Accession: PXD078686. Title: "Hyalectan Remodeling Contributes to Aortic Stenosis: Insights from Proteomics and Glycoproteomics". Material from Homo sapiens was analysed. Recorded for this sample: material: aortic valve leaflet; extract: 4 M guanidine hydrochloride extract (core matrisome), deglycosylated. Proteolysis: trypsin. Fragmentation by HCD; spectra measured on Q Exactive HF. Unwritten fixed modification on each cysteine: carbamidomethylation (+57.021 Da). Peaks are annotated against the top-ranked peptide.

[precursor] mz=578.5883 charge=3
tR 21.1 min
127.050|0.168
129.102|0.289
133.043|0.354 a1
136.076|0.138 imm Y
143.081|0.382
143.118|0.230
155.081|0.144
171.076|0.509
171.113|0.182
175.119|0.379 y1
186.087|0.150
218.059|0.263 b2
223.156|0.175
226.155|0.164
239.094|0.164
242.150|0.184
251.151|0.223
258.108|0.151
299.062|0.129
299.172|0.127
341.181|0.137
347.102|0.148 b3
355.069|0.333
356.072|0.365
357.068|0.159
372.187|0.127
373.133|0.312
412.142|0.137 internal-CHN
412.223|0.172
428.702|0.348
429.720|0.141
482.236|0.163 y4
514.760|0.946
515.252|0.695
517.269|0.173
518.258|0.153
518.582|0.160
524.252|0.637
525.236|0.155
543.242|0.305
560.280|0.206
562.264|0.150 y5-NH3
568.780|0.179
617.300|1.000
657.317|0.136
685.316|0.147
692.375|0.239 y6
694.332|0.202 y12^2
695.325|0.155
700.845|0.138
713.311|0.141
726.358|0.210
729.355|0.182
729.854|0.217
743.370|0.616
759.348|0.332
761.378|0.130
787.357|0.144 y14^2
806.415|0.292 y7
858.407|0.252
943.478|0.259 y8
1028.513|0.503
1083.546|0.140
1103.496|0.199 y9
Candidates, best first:
1) CGEGQVCHNLPGSYR: high
Modified residues: only the fixed ones
Chemical formula: C70H108N24O24S2
Theoretical neutral mass: 1732.7410 Da
From protein: Fibulin-2 (FBLN2, P98095)
Protein's organism: Homo sapiens
Residues the ladder does not order: G4-V6, L10-P11, G12-Y14